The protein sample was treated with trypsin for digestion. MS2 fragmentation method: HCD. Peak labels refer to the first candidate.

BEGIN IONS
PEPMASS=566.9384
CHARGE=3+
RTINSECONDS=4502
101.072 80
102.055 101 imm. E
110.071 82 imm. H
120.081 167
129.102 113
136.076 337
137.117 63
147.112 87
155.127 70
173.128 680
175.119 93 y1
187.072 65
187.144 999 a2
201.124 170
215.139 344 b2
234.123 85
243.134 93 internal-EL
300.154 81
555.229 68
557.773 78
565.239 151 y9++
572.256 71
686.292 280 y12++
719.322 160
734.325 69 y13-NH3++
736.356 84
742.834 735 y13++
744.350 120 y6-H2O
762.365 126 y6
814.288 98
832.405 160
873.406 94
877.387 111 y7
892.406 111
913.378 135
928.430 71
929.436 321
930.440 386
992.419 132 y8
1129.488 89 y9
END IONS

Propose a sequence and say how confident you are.
  TILGNAHDN[Deamidated]SEELER - 99%